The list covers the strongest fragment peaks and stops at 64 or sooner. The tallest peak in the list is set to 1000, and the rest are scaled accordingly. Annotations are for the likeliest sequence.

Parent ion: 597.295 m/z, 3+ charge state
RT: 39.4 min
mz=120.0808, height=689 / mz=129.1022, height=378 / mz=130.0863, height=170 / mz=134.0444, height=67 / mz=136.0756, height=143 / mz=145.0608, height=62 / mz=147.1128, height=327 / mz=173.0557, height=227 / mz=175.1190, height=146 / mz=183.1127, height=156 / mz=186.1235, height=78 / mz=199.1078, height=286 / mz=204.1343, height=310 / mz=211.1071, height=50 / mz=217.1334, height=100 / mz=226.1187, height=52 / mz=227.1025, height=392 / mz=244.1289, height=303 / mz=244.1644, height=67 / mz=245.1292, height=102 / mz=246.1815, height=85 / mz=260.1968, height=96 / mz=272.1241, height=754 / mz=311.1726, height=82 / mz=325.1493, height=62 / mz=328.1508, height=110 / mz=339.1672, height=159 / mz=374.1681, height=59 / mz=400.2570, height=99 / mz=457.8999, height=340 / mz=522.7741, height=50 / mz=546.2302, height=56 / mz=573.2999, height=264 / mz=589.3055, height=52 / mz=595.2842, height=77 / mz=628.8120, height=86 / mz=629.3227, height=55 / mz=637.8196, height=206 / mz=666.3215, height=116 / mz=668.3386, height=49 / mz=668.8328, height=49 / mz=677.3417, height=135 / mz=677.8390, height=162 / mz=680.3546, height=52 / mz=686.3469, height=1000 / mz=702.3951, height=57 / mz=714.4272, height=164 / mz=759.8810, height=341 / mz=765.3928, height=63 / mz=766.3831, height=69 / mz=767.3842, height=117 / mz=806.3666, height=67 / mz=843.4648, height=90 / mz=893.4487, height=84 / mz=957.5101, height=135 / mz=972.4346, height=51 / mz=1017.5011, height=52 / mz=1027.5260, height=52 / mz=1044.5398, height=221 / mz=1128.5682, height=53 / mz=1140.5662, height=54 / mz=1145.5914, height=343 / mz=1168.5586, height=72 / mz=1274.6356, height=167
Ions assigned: 147.1128 y1 +K; 204.1343 y2 +G; 400.2570 y4 +PV; 714.4272 y7 +GRT; 843.4648 y8 +E; 957.5101 y9 +N; 1044.5398 y10 +S; 522.7741 y10^2; 1145.5914 y11 +T; 573.2999 y11^2; 1274.6356 y12 +E; 637.8196 y12^2; 686.3469 y13^2 +P; 759.8810 y14^2 +F; 173.0557 b2 +DG; 272.1241 b3 +V; 129.1022 y1-H2O; 130.0863 y1-NH3; 186.1235 y2-H2O; 1027.5260 y10-NH3; 1128.5682 y11-NH3; 628.8120 y12-H2O^2; 677.3417 y13-H2O^2; 677.8390 y13-NH3^2; 145.0608 a2; 244.1289 a3; 199.1078 internal TP; 217.1334 internal FP-CO; 227.1025 internal PE; 245.1292 internal FP; 328.1508 internal PET; 374.1681 internal FPE; 120.0808 imm F
Ranked matches:
1) DGVFPETSNEGRTPVGK, near certain
PTMs: none | Elemental formula: C76H120N22O28 | Monoisotopic mass: 1788.8642 Da | Share of listed intensity explained: 75% | Measured neutral mass: 1788.863 Da | Residues the ladder does not order: D1-G2, G11-T13, P14-V15

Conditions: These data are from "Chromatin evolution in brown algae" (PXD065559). The study surveys histone post-translational modifications across brown algae and an outgroup to trace chromatin evolution. Histones from fertile gametophytes of several species were profiled by mass spectrometry to identify modifications, alongside ChIP-seq and RNA-seq. Sample details: organism: Undaria pinnatifida; medium: Provasoli enriched seawater; extract: acid-extracted histones, in-gel trypsin digest; method: Orbitrap Astral, data-dependent acquisition. The protein sample was treated with trypsin for digestion. Fragmented using HCD.